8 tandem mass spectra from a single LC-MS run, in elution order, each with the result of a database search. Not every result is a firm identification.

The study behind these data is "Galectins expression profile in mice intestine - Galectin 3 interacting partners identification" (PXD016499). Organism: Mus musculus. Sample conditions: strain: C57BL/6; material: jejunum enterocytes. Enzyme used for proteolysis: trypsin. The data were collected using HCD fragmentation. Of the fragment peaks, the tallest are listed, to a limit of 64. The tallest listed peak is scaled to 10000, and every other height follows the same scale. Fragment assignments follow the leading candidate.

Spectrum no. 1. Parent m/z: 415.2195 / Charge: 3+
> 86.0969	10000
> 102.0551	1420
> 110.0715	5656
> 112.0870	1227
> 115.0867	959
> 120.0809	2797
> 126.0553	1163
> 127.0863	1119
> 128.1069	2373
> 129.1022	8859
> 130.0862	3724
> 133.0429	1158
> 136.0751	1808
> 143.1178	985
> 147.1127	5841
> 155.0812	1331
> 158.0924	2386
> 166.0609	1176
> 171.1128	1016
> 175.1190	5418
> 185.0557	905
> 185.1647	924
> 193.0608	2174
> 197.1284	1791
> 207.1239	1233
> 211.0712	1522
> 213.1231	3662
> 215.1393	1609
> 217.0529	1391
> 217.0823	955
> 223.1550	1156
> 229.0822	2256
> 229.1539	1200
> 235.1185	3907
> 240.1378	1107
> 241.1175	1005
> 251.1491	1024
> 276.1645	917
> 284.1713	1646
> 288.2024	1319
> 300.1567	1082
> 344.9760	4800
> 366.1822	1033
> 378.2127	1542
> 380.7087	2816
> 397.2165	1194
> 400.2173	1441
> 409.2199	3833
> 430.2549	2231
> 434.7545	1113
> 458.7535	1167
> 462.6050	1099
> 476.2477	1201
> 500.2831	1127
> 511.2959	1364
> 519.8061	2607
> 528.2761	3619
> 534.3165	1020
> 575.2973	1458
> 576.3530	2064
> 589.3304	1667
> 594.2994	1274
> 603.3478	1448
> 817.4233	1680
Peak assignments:
mz,ion
86.0969,immonium L/I
129.1022,y1-H2O+
147.1127,y1+
110.0715,immonium H
409.2199,y7++
130.0862,y1-NH3+
380.7087,y6++
229.0822,b2+
284.1713,y2+
211.0712,b2-H2O+
400.2173,y7-H2O++
102.0551,immonium E
458.7535,y8++
300.1567,a3+
534.3165,y4+
Assignment: (ac)-EGVVGPELHHK - 0.70

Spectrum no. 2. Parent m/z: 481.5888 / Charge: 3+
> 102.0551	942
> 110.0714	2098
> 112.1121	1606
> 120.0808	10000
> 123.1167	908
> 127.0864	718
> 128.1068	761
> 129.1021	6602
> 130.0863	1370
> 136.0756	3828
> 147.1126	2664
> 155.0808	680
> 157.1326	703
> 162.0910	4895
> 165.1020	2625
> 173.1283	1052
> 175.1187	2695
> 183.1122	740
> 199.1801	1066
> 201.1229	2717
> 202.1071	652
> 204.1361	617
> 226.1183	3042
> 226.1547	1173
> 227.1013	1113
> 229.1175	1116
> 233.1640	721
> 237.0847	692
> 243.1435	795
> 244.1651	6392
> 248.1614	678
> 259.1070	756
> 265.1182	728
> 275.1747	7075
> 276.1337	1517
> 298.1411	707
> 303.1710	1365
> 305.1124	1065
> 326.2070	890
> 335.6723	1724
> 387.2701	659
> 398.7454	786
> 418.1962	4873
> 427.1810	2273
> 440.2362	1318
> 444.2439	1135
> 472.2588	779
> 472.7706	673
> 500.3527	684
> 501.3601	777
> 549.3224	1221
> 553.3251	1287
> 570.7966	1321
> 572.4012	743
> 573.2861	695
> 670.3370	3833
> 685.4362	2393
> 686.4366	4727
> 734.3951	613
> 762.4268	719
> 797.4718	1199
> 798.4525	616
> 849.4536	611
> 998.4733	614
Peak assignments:
mz,ion
275.1747,a2+
129.1021,y1-H2O+
244.1651,y2+
418.1962,b3+
670.3370,y6+
136.0756,immonium Y
147.1126,y1+
427.1810,PEAE internal
335.6723,y6++
112.1121,a1+
130.0863,y1-NH3+
303.1710,b2+
570.7966,y10++
226.1547,y2-H2O+
444.2439,y4+
102.0551,immonium E
298.1411,PEA internal
573.2861,y5+
Assignment: (+26)-IYDLNKPEAEPK - 0.85
Theoretical neutral mass: 1441.7453 Da
Precursor error: -0.5 ppm

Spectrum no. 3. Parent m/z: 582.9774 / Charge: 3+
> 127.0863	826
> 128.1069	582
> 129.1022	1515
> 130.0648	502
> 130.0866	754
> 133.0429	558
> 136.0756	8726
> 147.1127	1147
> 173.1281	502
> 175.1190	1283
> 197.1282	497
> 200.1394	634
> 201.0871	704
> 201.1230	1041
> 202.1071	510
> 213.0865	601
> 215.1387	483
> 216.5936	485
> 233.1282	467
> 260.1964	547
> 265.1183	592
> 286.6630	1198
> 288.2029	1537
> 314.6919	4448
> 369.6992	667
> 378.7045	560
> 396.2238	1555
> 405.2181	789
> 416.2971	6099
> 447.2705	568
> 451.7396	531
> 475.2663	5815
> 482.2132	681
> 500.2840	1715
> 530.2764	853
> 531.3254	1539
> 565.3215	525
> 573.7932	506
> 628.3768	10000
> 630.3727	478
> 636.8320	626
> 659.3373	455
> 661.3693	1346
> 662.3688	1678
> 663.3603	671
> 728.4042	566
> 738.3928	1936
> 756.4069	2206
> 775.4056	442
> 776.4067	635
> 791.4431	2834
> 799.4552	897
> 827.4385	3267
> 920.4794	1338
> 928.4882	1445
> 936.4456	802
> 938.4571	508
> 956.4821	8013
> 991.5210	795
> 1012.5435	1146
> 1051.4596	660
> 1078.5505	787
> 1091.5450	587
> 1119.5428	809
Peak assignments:
mz,ion
628.3768,y5+
136.0756,immonium Y
956.4821,b8+
416.2971,y3+
475.2663,b3+
314.6919,y5++
827.4385,b7+
791.4431,y6+
756.4069,b6+
738.3928,b6-H2O+
396.2238,y6++
531.3254,y4+
129.1022,y1-H2O+
928.4882,a8+
920.4794,y7+
286.6630,b4++
147.1127,y1+
1119.5428,b9+
991.5210,y8+
405.2181,b7-H2O++
1078.5505,y9+
130.0866,y1-NH3+
201.0871,AE internal
369.6992,b6-H2O++
200.1394,y3-NH3++
636.8320,y11++
213.0865,PD internal
1091.5450,a9+
447.2705,a3+
728.4042,a6+
378.7045,b6++
451.7396,y7-H2O++
Assignment: (ac)-RLYPPSAEYPDLRK - 0.70

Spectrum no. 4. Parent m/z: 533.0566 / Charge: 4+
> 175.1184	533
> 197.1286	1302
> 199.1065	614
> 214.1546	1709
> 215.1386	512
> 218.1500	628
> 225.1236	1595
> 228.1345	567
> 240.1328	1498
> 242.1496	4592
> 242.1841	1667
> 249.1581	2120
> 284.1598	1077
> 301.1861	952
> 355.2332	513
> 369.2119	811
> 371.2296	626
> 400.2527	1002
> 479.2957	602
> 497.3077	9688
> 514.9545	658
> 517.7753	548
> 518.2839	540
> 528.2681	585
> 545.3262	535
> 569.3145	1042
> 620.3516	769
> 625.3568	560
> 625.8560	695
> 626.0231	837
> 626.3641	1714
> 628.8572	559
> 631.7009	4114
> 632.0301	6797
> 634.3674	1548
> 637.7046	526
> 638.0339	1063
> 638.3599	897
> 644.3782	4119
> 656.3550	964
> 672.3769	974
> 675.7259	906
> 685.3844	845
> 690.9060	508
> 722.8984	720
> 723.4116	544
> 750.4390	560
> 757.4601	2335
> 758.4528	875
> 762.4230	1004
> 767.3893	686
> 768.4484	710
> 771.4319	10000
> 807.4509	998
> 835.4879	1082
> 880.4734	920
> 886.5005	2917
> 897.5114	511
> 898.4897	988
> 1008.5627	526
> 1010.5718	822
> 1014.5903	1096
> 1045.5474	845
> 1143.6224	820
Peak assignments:
mz,ion
242.1496,b2+
214.1546,a2+
225.1236,b2-NH3+
634.3674,b11++
638.0339,b16+++
672.3769,y11-H2O++
1010.5718,b9+
768.4484,b7+
625.8560,b11-NH3++
218.1500,y2+
625.3568,b11-H2O++
750.4390,b7-H2O+
1008.5627,y17++
355.2332,b3+
690.9060,b12++
Assignment: IQLKPTSIEKEIFPVM(cam)AK - 0.40

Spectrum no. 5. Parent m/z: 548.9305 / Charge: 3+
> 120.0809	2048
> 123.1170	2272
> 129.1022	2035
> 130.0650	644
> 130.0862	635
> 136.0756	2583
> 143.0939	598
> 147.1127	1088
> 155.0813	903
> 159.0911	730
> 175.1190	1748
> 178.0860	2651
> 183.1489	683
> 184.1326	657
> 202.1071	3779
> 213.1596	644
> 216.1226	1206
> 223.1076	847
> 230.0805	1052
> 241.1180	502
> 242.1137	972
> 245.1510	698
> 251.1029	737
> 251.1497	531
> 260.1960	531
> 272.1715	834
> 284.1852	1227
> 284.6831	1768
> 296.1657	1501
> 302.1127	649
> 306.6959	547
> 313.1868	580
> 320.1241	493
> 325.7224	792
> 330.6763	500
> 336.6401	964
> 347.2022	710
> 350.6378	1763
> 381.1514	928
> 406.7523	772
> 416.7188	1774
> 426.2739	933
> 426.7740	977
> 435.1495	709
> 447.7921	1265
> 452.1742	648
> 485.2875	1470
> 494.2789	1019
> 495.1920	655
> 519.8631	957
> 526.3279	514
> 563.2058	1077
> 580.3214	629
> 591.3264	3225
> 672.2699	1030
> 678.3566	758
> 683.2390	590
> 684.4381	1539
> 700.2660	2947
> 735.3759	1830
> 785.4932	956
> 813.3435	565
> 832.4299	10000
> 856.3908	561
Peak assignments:
mz,ion
832.4299,y8+
591.3264,y5+
700.2660,b5+
178.0860,a1+
136.0756,immonium Y
120.0809,immonium F
735.3759,y7+
416.7188,y8++
350.6378,b5++
175.1190,y1+
296.1657,y5++
563.2058,b4+
672.2699,a5+
494.2789,y4+
242.1137,PGS internal
381.1514,DQH internal
155.0813,PG internal
678.3566,y6+
347.2022,y3+
435.1495,b3+
495.1920,NDQH internal
302.1127,b2-H2O+
683.2390,b5-NH3+
813.3435,b6+
251.1497,HI internal
330.6763,y6-H2O++
320.1241,b2+
Assignment: (ac)-YNDQHIPGSPFTAR - 0.85
Theoretical neutral mass: 1643.7692 Da
Precursor error: +0.3 ppm

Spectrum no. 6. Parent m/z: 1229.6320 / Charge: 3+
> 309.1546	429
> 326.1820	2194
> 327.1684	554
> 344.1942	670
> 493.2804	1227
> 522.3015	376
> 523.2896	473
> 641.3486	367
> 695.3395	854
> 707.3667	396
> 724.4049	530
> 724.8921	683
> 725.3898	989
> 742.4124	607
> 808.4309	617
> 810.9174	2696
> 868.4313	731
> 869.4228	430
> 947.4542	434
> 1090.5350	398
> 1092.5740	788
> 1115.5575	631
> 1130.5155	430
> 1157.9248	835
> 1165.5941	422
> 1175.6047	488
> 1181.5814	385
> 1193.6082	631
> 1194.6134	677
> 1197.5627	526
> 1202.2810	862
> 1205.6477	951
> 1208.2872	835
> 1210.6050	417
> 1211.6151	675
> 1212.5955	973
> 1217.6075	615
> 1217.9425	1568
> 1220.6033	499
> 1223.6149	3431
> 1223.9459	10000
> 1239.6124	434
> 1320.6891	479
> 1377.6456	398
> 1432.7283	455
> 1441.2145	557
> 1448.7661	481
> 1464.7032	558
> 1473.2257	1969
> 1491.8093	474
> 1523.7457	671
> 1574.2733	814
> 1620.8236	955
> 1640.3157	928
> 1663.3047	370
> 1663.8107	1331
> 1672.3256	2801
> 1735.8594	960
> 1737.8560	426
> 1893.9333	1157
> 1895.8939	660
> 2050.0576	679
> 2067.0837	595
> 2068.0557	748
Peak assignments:
mz,ion
1223.9459,precursor-NH3+++
1223.6149,precursor-H2O+++
1672.3256,y32++
810.9174,y15++
326.1820,b3-H2O+
1473.2257,y28++
1663.8107,y32-NH3++
493.2804,y4+
1893.9333,y18+
725.3898,b7-NH3+
1735.8594,y16+
1620.8236,y15+
1205.6477,y11+
695.3395,y6+
1574.2733,y30++
1092.5740,y10+
868.4313,y16++
724.8921,y13++
2050.0576,b20-NH3+
1194.6134,y23-H2O++
1523.7457,y29++
344.1942,b3+
1193.6082,b11-NH3+
808.4309,y7+
742.4124,b7+
2067.0837,b20+
1464.7032,y28-NH3++
327.1684,b3-NH3+
724.4049,b7-H2O+
1175.6047,b23-NH3++
1448.7661,y13+
1320.6891,y12+
523.2896,b5-NH3+
947.4542,y18++
522.3015,b5-H2O+
641.3486,b12++
Assignment: QSKPVTTPEEIAQVATISAN(deam)GDKDIGNIISDAM(ox)KK - 0.90
Theoretical neutral mass: 3685.8720 Da
Precursor error: +0.6 ppm

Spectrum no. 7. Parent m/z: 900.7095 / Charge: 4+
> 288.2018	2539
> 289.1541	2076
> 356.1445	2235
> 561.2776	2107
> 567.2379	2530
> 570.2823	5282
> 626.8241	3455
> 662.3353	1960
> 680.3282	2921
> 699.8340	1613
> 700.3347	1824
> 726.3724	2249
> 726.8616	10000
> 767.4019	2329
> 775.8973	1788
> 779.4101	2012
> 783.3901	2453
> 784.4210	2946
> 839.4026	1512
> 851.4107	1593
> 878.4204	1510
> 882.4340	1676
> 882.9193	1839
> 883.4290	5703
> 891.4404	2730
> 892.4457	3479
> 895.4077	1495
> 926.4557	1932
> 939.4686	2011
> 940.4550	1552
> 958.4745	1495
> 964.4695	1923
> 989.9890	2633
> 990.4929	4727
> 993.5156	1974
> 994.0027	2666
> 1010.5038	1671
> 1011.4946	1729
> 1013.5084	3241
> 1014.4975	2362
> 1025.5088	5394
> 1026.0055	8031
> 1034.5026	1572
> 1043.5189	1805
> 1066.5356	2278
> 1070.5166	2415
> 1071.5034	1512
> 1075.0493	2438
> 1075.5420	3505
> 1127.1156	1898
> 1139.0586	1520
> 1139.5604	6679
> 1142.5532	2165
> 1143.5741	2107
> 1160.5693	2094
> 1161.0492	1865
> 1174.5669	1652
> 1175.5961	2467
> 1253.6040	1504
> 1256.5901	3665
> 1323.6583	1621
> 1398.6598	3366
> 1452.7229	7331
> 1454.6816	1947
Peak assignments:
mz,ion
1026.0055,y20++ isotope
1139.5604,b10+
1025.5088,y20++
570.2823,b10++
990.4929,y19++ isotope
1075.5420,y21++ isotope
626.8241,b11++
784.4210,b7+
680.3282,y6+
989.9890,y19++
567.2379,y5+
783.3901,y23+++
1075.0493,y21++
767.4019,b7-NH3+
1066.5356,y21-NH3++
726.3724,b13++
356.1445,PEE internal
561.2776,b10-H2O++
939.4686,y18++
662.3353,b12++
964.4695,y9+
882.9193,y17++
775.8973,b14++
1010.5038,b9+
1174.5669,y11-H2O+
1323.6583,b12+
1139.0586,y22++
839.4026,y16++
1253.6040,b24-NH3++
Assignment: (ac)-QSKPVTTPEEIAQVATISANGDKDIGNIISDAM(ox)K - 0.30

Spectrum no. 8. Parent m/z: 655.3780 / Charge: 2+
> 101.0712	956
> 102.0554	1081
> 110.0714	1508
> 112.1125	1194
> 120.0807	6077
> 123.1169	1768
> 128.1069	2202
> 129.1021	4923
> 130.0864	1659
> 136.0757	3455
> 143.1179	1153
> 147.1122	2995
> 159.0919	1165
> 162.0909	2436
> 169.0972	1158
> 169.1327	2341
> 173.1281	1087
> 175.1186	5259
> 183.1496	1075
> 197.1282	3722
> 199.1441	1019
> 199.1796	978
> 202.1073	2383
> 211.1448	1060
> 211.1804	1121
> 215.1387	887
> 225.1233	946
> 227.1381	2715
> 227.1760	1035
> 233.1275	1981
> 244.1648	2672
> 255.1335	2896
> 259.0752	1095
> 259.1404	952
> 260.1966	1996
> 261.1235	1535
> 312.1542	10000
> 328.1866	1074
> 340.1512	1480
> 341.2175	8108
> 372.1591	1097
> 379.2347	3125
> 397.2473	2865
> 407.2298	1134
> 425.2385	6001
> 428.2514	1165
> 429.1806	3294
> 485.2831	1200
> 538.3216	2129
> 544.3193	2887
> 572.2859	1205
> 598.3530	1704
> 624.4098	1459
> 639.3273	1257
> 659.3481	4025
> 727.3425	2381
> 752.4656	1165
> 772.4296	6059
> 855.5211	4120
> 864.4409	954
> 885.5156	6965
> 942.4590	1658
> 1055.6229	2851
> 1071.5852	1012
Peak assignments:
mz,ion
312.1542,b3+
885.5156,y7+
772.4296,y6+
425.2385,b4+
175.1186,y1+
659.3481,y5+
255.1335,b2+
544.3193,y4+
1055.6229,y9+
227.1381,a2+
538.3216,b5+
112.1125,a1+
407.2298,b4-H2O+
101.0712,immonium Q
Assignment: (+26)-IDGLLIDQIQR - 0.85
Theoretical neutral mass: 1308.7402 Da
Precursor error: +1.0 ppm